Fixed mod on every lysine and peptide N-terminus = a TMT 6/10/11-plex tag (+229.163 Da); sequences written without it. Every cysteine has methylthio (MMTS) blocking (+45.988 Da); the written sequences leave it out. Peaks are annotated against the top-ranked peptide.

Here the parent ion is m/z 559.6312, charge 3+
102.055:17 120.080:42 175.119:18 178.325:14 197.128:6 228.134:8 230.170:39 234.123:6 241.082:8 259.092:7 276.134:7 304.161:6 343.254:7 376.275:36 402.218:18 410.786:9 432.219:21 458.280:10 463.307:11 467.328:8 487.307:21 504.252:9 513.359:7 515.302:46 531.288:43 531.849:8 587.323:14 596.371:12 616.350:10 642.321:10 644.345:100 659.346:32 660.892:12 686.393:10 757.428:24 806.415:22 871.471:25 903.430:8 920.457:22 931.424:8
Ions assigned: 644.345 [b4], 515.302 [b3], 531.288 [y4], 120.080 [immonium F], 230.170 [intact tag], 659.346 [y5], 871.471 [b6], 757.428 [b5], 920.457 [y7], 806.415 [y6], 432.219 [y3], 487.307 [a3], 175.119 [y1], 402.218 [b2], 102.055 [immonium E], 616.350 [a4], 642.321 [y5-NH3], 903.430 [y7-NH3], 228.134 [int. IN], 276.134 [int. FQ], 304.161 [y2]
Peptide call: DGIEINFQVQER (99%)
Modified residues: only the fixed ones | Chemical formula: C70[13C]4H118N19[15N]O24 | Monoisotopic mass: 1675.8732 Da | Error: -0.9 ppm | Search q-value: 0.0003 | From protein: Titin (Ttn, A2ASS6) | Protein's organism: Mus musculus | Observed mass: 1675.872 Da | Stretches of unproven order: D1-G2

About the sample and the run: Organism(s): Mus musculus. Recorded for this sample: strain: C57BL/6J; material: quadriceps muscle; extract: TiO2 phosphopeptide enrichment (acetyl-lysine flow-through); sex: female; mixed groups: young, aged, aged + Corylin, pooled reference. The proteins underwent trypsin digestion. Instrument for these spectra: Orbitrap Fusion Lumos.